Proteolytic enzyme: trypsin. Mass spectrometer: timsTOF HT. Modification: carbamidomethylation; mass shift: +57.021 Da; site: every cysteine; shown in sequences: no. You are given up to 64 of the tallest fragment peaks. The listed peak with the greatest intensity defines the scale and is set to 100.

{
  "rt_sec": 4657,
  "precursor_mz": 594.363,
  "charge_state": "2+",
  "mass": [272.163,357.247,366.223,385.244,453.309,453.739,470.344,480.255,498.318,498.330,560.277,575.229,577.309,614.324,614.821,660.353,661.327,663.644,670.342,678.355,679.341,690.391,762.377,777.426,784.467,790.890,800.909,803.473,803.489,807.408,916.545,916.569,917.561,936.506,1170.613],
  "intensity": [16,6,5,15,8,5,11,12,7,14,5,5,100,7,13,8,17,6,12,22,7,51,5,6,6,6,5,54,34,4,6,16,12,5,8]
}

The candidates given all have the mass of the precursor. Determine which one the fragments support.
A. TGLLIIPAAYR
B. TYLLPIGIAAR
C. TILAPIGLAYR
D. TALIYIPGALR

Option A.

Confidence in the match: 0.99
Peak annotations: 577.31 -> y_5, 803.47 -> y_7, 690.39 -> y_6, 272.16 -> b_3, 916.57 -> y_8, 385.24 -> b_4, 498.33 -> b_5, 480.26 -> y_4, 357.25 -> a_4, 560.28 -> y_5-NH3
Further peaks fit a co-eluting peptide: QLHLADVELEGPHTELLFGEK/4 at m/z 594.56, with 678.36 -> b_6, 777.43 -> b_7, 936.51 -> y_8, 1170.61 -> y_10